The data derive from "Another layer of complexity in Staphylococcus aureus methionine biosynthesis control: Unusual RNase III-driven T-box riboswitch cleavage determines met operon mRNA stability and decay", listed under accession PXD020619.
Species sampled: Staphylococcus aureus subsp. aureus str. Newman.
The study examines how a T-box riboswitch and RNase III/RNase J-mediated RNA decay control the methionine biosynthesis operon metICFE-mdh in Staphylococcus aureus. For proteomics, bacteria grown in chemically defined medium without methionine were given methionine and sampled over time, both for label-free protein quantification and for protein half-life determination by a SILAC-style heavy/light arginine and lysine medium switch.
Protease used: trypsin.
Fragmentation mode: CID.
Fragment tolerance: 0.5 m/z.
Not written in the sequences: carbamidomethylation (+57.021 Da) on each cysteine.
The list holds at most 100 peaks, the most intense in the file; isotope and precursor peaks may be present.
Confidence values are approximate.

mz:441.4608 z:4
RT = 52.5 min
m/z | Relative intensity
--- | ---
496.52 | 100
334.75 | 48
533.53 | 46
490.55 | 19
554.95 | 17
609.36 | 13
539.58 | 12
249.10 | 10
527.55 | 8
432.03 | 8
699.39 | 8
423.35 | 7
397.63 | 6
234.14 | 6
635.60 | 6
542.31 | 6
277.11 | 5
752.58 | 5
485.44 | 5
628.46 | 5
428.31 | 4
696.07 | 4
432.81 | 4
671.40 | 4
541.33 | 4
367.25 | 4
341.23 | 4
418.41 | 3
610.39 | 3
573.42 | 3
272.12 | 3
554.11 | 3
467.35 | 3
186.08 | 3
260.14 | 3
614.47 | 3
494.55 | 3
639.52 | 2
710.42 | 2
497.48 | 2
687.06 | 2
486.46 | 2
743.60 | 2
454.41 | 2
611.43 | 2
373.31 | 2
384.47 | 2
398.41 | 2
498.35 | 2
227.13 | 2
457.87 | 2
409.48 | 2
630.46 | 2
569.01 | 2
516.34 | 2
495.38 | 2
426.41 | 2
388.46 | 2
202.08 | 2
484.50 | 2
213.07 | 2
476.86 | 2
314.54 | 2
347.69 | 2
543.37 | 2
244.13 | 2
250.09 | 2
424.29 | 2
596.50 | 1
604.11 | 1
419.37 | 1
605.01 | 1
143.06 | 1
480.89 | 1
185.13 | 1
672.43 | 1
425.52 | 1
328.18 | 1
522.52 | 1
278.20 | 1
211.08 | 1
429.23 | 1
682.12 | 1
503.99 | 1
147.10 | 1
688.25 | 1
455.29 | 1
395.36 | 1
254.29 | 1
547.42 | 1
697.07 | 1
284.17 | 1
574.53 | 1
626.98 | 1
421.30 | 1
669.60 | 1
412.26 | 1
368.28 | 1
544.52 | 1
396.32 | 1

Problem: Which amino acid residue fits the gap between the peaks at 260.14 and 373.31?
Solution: The spacing comes out at 113.17. That corresponds to leucine or isoleucine (L/I), residue mass 113.08.

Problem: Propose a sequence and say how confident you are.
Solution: FEGCYHGHSDSLLIK
Est. probability: 99%
Other possibilities: none close

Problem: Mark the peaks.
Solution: 249.10 [a2] | 260.14 [y2] | 277.11 [b2] | 373.31 [y3] | 496.52 [y13^3] | 533.53 [y14-H2O^3 or b14-H2O^3] | 539.58 [y14^3 or b14^3] | 573.42 [y5] | 574.53 [y5+i]